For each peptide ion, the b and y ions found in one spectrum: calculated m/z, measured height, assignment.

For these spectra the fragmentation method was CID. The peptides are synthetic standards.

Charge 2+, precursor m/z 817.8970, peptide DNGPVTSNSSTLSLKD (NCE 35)
1152.57, 100 <y11>
703.36, 99 <y14^2>
1051.53, 79 <y10>
462.26, 63 <y4>
674.85, 55 <y13^2>
964.49, 29 <y9>
1173.54, 26 <b12>
850.45, 25 <y8>
575.34, 21 <y5>
1373.65, 20 <b14>
676.39, 20 <y6>
763.42, 17 <y7>
760.38, 16 <y15^2>
375.22, 15 <y3>
262.14, 13 <y2>
483.22, 12 <b5>
1260.57, 10 <b13>
584.27, 9 <b6>
785.34, 9 <b8>
671.30, 8 <b7>
1348.70, 7 <y13>
1405.72, 6 <y14>
751.38, 5 <b15^2>
872.37, 4 <b9>
1251.64, 4 <y12>
626.33, 4 <y12^2>
1060.45, 3 <b11>
959.41, 3 <b10>
526.27, 3 <y10^2>
287.10, 2 <b3>
230.08, 1 <b2>
384.15, 1 <b4>

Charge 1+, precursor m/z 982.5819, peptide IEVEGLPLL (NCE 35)
641.35, 100 <b6>
641.39, 100 <y6>
851.49, 34 <b8>
528.27, 18 <b5>
342.20, 16 <b3>
342.24, 16 <y3>
738.40, 7 <b7>
512.34, 7 <y5>
740.46, 6 <y7>
455.32, 4 <y4>
869.50, 1 <y8>
471.24, 1 <b4>

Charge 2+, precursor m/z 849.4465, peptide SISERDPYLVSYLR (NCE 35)
1010.57, 100 <y8>
688.33, 71 <b6>
641.35, 17 <y10^2>
1125.59, 10 <y9>
538.30, 9 <y4>
1160.59, 8 <b10>
1523.77, 7 <b13>
573.30, 6 <b5>
1061.53, 5 <b9>
637.37, 4 <y5>
750.45, 3 <y6>
749.39, 3 <y12^2>
948.44, 3 <b8>
705.85, 3 <b12^2>
705.87, 3 <y11^2>
1247.63, 3 <b11>
785.38, 3 <b7>
1410.69, 2 <b12>
1410.74, 2 <y11>
805.93, 2 <y13^2>
451.27, 2 <y3>
580.80, 1 <b10^2>
913.51, 1 <y7>
531.27, 1 <b9^2>
417.20, 1 <b4>
288.16, 1 <b3>
288.20, 1 <y2>
624.32, 1 <b11^2>
505.79, 1 <y8^2>
762.39, 1 <b13^2>
474.72, 1 <b8^2>
457.26, 1 <y7^2>
393.19, 1 <b7^2>
563.30, 1 <y9^2>
1281.69, 1 <y10>
1497.77, 1 <y12>

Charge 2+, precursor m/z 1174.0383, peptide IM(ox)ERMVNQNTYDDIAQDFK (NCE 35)
721.39, 100 <y6>
1511.66, 92 <b12>
836.41, 92 <y7>
1626.69, 79 <b13>
1114.51, 45 <y9>
1739.77, 43 <b14>
951.44, 37 <y8>
979.46, 35 <y16^2>
608.28, 33 <y10^2>
608.30, 33 <y5>
1043.98, 32 <y17^2>
1018.48, 30 <b8>
1396.63, 25 <b11>
1027.45, 24 <b17^2>
1215.55, 20 <y10>
1810.81, 18 <b15>
890.42, 18 <b7>
1117.50, 16 <y18^2>
409.21, 15 <y3>
617.29, 15 <b10^2>
537.27, 14 <y4>
776.38, 14 <b6>
1329.60, 13 <y11>
1571.70, 11 <y13>
677.31, 11 <b5>
756.33, 11 <b12^2>
1100.99, 11 <b18^2>
905.91, 8 <b15^2>
1233.57, 8 <b10>
665.30, 6 <y11^2>
546.27, 5 <b4>
1457.65, 5 <y12>
901.41, 4 <y15^2>
1801.81, 4 <y15>
870.39, 4 <b14^2>
1938.87, 2 <b16>
1670.77, 2 <y14>
729.33, 2 <y12^2>
566.77, 2 <b9^2>
1957.91, 1 <y16>
813.85, 1 <b13^2>

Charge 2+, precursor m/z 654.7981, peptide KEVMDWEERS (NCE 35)
602.28, 100 <b9^2>
603.28, 28 <b5>
706.32, 20 <y5>
1051.45, 19 <y8>
1180.49, 15 <y9>
952.38, 12 <y7>
821.34, 11 <y6>
391.19, 8 <y3>
590.75, 6 <y9^2>
526.23, 5 <y8^2>
918.40, 5 <b7>
520.24, 4 <y4>
488.25, 4 <b4>
357.21, 3 <b3>
258.14, 2 <b2>
524.23, 2 <b8^2>
262.15, 2 <y2>
1047.45, 2 <b8>
789.36, 1 <b6>
476.70, 1 <y7^2>
395.18, 1 <b6^2>
411.17, 1 <y6^2>
1203.55, 1 <b9>
302.14, 1 <b5^2>

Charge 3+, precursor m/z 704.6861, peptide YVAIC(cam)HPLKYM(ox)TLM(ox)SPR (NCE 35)
925.46, 100 <y15^2>
684.85, 47 <y11^2>
833.40, 41 <y13^2>
696.84, 28 <b11^2>
889.94, 22 <y14^2>
753.38, 17 <y12^2>
607.29, 15 <b5>
744.35, 15 <b6>
877.43, 10 <b14^2>
506.24, 10 <y4>
619.32, 9 <y5>
623.33, 8 <b10^2>
579.79, 8 <y9^2>
803.91, 8 <b13^2>
334.18, 7 <b3>
263.14, 7 <b2>
720.37, 6 <y6>
867.41, 6 <y7>
359.20, 5 <y3>
636.33, 5 <y10^2>
841.40, 5 <b7>
969.47, 4 <b16^2>
974.99, 4 <y16^2>
515.74, 4 <y8^2>
747.37, 3 <b12^2>
447.26, 3 <b4>
1082.58, 2 <b9>
1030.47, 2 <y8>
360.69, 2 <y6^2>
272.17, 2 <y2>
421.20, 2 <b7^2>
1368.70, 2 <y11>
310.17, 1 <y5^2>
372.68, 1 <b6^2>
1158.56, 1 <y9>
1271.65, 1 <y10>
1245.64, 1 <b10>
1606.81, 1 <b13>
1392.68, 1 <b11>
1493.73, 1 <b12>

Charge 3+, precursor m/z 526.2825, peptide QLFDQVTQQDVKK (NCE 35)
668.35, 100 <y11^2>
594.81, 94 <y10^2>
537.30, 29 <y9^2>
423.74, 26 <y7^2>
473.27, 15 <y8^2>
373.21, 7 <y6^2>
846.47, 6 <y7>
374.28, 5 <y3>
504.25, 5 <b4>
617.36, 4 <y5>
489.30, 4 <y4>
745.42, 4 <y6>
242.15, 3 <b2>
724.89, 3 <y12^2>
275.21, 2 <y2>
309.18, 1 <y5^2>
731.37, 1 <b6>
245.16, 1 <y4^2>
389.22, 1 <b3>
187.64, 1 <y3^2>
632.30, 1 <b5>
945.54, 1 <y8>
147.11, 1 <y1>
1188.62, 1 <y10>
832.42, 1 <b7>
1203.56, 1 <b10>
1073.59, 1 <y9>
1302.63, 1 <b11>

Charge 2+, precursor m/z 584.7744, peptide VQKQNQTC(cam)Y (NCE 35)
941.41, 100 <y7>
494.24, 64 <b8^2>
484.29, 62 <b4>
535.24, 50 <y8^2>
443.16, 49 <y3>
726.39, 44 <b6>
342.11, 35 <y2>
571.22, 30 <y4>
827.44, 28 <b7>
228.13, 24 <b2>
813.32, 20 <y6>
685.26, 16 <y5>
356.23, 12 <b3>
182.08, 9 <y1>
363.70, 9 <b6^2>
598.33, 6 <b5>
299.67, 5 <b5^2>
414.22, 4 <b7^2>
987.47, 4 <b8>

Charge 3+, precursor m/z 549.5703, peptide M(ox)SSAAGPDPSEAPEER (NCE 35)
457.71, 100 <y8^2>
530.26, 97 <y4>
733.28, 50 <b8>
515.23, 41 <y9^2>
601.29, 40 <y5>
265.63, 20 <y4^2>
592.26, 19 <y11^2>
730.34, 16 <y6>
464.18, 15 <b5>
235.07, 11 <b2>
663.30, 10 <y13^2>
301.15, 9 <y5^2>
304.16, 9 <y2>
521.20, 8 <b6>
706.82, 8 <y14^2>
393.14, 7 <b4>
914.42, 7 <y8>
627.78, 7 <y12^2>
563.75, 7 <y10^2>
817.37, 6 <y7>
1117.45, 6 <b12>
433.20, 6 <y3>
750.33, 4 <y15^2>
917.37, 4 <b10>
365.67, 3 <y6^2>
1046.41, 3 <b11>
217.11, 3 <y3^2>
175.12, 2 <y1>
322.11, 2 <b3>
409.19, 2 <y7^2>
1029.45, 1 <y9>
830.33, 1 <b9>
1183.52, 1 <y11>

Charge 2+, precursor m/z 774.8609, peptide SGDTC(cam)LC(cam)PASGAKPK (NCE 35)
755.44, 100 <y8>
645.32, 72 <y12^2>
915.47, 66 <y9>
1028.56, 32 <y10>
587.35, 18 <y6>
1305.56, 16 <b13>
702.83, 15 <y13^2>
634.25, 12 <b6>
1188.59, 12 <y11>
244.17, 10 <y2>
1177.46, 10 <b12>
794.28, 10 <b7>
500.32, 9 <y5>
594.80, 7 <y11^2>
962.37, 6 <b9>
521.17, 6 <b5>
372.26, 5 <y3>
1049.40, 5 <b10>
731.34, 5 <y14^2>
361.14, 4 <b4>
658.39, 4 <y7>
443.30, 2 <y4>
378.22, 1 <y8^2>
260.09, 1 <b3>
1106.42, 1 <b11>
653.28, 1 <b13^2>
701.81, 1 <b14^2>
1289.63, 1 <y12>
891.33, 1 <b8>
514.78, 1 <y10^2>
458.24, 1 <y9^2>
1402.61, 1 <b14>
1404.66, 1 <y13>

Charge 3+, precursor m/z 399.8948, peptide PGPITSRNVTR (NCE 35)
522.30, 100 <y9^2>
550.81, 63 <y10^2>
417.23, 11 <y7^2>
155.08, 6 <b2>
473.78, 5 <y8^2>
366.71, 4 <y6^2>
365.22, 3 <b4>
355.20, 2 <b7^2>
175.12, 2 <y1>
375.24, 1 <y3>
276.17, 1 <y2>
512.28, 1 <b10^2>
461.76, 1 <b9^2>
489.28, 1 <y4>
323.19, 1 <y5^2>
466.27, 1 <b5>
252.13, 1 <b3>
412.22, 1 <b8^2>
245.14, 1 <y4^2>
823.44, 1 <b8>
645.38, 1 <y5>
732.41, 1 <y6>
188.12, 1 <y3^2>
833.46, 1 <y7>
922.51, 1 <b9>

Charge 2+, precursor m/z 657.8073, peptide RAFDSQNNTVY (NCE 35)
567.27, 100 <b10^2>
517.74, 21 <b9^2>
1034.46, 10 <b9>
1133.53, 7 <b10>
281.15, 4 <y2>
933.42, 4 <b8>
705.33, 2 <b6>
496.24, 2 <y4>
490.24, 2 <b4>
375.21, 1 <b3>
382.20, 1 <y3>
610.28, 1 <y5>
819.37, 1 <b7>
577.27, 1 <b5>
467.21, 1 <b8^2>
825.37, 1 <y7>
228.15, 1 <b2>
940.40, 1 <y8>
738.34, 1 <y6>
1087.47, 1 <y9>
353.17, 1 <b6^2>
410.19, 1 <b7^2>

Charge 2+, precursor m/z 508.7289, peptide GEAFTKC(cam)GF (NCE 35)
426.19, 100 <b8^2>
612.28, 75 <y5>
830.39, 56 <y7>
851.37, 52 <b8>
759.35, 52 <y6>
166.09, 45 <y1>
187.07, 40 <b2>
258.11, 32 <b3>
383.14, 27 <y3>
415.70, 23 <y7^2>
405.18, 22 <b4>
223.11, 20 <y2>
480.22, 18 <y8^2>
794.35, 18 <b7>
380.18, 13 <y6^2>
634.32, 11 <b6>
256.12, 8 <y4^2>